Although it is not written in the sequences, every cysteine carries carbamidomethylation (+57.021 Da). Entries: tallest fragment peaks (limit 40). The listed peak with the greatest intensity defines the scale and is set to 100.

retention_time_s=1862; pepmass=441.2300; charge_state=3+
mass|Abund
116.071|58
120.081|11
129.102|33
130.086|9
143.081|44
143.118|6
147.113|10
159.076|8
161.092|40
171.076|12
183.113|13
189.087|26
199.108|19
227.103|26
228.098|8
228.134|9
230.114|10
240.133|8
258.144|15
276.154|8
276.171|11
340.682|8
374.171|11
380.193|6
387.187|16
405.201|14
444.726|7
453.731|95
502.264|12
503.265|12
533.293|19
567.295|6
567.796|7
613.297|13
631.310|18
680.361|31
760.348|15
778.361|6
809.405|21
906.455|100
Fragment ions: 147.113 y(1) +K | 276.154 y(2) +E | 405.201 y(3) +E | 533.293 y(4) +K | 680.361 y(5) +F | 340.682 y(5)^2 | 809.405 y(6) +E | 906.455 y(7) +P | 453.731 y(7)^2 | 503.265 y(8)^2 +V | 567.295 y(10)^2 +GA | 189.087 b(2) +ST | 129.102 y(1)-H2O | 130.086 y(1)-NH3 | 258.144 y(2)-H2O | 387.187 y(3)-H2O | 444.726 y(7)-H2O^2 | 171.076 b(2)-H2O | 228.098 b(3)-H2O | 161.092 a(2) | 159.076 int(TG) | 199.108 int(PE-CO) | 227.103 int(PE) | 228.134 int(GAV) | 230.114 int(TGA) | 276.171 int(FK) | 374.171 int(PEF) | 502.264 int(PEFK) | 631.310 int(PEFKE) | 760.348 int(PEFKEE) | 120.081 imm F | 567.796 y(10)^2 M+1
Sequences that fit:
  STGAVPEFKEEK (90%)
PTMs: none
Formula: C58H92N14O21
Calculated monoisotopic mass: 1320.6561 Da
Precursor mass error: +9.1 ppm
Backbone bonds with an ion: 9 of 11
Protein match: Hydroxysteroid dehydrogenase-like protein 2 (HSDL2, Q6YN16)
Species: Homo sapiens
Residues whose order the peaks leave open: S1-T2, G3-A4

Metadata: Sample organism: Homo sapiens. The data were collected using HCD fragmentation.